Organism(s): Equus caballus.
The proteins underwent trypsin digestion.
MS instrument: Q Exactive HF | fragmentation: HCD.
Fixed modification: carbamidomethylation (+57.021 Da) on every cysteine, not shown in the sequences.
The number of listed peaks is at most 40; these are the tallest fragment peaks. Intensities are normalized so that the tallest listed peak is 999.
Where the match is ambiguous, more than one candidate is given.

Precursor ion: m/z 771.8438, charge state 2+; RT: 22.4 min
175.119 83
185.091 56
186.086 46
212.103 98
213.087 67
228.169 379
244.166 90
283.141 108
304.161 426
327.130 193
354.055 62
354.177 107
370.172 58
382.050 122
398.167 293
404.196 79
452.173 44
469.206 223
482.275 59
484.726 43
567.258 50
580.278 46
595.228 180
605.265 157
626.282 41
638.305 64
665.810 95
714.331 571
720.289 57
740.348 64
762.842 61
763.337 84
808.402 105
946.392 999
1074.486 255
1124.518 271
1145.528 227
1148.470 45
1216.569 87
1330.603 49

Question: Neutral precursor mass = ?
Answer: 1541.673 Da, obtained as 2 × (m/z − 1.00728).

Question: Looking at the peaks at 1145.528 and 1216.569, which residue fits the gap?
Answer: Gap 71.041: alanine (A), residue mass 71.037.

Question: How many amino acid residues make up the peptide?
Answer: It contains 13 residues.

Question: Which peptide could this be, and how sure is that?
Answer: DPNAAKPEDWDER (secure)

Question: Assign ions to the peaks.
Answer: 946.392 [y7] | 714.331 [y12++] | 304.161 [y2] | 398.167 [b4] | 1124.518 [b10] | 1074.486 [y8] | 1145.528 [y9] | 469.206 [b5] | 327.130 [b3] | 605.265 [y4] | 283.141 [internal-PNA] | 354.177 [internal-PNAA] | 212.103 [internal-PN] | 665.810 [y11++] | 1216.569 [y10] | 763.337 [parent-NH3++] | 175.119 [y1] | 213.087 [b2] | 762.842 [parent-H2O++] | 482.275 [internal-PNAAK] | 370.172 [a4] | 720.289 [y5] | 185.091 [a2] | 1330.603 [y11] | 186.086 [internal-NA] | 580.278 [b6-NH3] | 452.173 [b5-NH3]